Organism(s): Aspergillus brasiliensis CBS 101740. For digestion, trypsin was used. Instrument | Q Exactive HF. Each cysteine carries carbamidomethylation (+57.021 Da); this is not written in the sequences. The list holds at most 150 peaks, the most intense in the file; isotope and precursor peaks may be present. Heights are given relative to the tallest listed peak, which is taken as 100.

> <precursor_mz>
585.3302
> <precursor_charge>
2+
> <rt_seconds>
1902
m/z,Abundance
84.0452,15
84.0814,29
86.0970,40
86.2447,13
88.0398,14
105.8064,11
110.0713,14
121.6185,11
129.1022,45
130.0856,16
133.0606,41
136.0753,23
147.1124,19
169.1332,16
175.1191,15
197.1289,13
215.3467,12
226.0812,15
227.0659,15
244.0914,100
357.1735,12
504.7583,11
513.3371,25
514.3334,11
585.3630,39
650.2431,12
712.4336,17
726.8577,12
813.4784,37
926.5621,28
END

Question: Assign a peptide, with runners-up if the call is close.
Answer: DQLTAQPVAVK
Chance of being right: 99%

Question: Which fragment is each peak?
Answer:
- 244.0914: b2
- 129.1022: y1-18
- 86.0970: immonium L/I
- 813.4784: y8
- 84.0814: immonium K-17
- 926.5621: y9
- 513.3371: y5
- 147.1124: y1
- 712.4336: y7
- 169.1332: internal-PV-28
- 130.0856: y1-17
- 84.0452: immonium Q-17
- 226.0812: b2-18
- 227.0659: b2-17
- 88.0398: a1
- 197.1289: internal-PV
- 357.1735: b3